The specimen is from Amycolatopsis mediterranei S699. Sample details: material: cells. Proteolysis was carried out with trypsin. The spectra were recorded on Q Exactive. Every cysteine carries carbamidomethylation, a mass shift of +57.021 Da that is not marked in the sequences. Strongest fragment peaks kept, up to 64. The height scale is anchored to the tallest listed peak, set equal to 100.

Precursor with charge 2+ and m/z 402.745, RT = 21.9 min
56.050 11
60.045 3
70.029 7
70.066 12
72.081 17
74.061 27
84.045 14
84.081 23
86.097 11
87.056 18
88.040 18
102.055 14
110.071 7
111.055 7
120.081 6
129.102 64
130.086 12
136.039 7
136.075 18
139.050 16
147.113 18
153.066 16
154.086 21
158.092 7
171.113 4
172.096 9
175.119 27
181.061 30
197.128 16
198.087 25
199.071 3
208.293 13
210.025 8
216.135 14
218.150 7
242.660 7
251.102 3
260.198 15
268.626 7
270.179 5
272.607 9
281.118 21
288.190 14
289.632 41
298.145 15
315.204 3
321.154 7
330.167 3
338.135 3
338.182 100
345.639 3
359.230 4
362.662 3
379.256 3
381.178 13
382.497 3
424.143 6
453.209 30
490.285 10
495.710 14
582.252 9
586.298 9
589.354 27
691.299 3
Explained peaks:
- 129.102: y1-H2O
- 74.061: Imm-T
- 589.354: y5
- 84.081: Imm-K-NH3
- 147.113: y1
- 72.081: Imm-V
- 260.198: y2
- 102.055: Imm-E
- 84.045: Imm-E-H2O
- 216.135: b2
- 130.086: y1-NH3
- 86.097: Imm-L/I
- 490.285: y4
- 359.230: y6²⁺
- 315.204: b3
- 60.045: a1
Hits:
1. SKVTELK: 90%
Monoisotopic mass: 803.4753 Da | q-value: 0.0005 | Neutral mass: 803.475 Da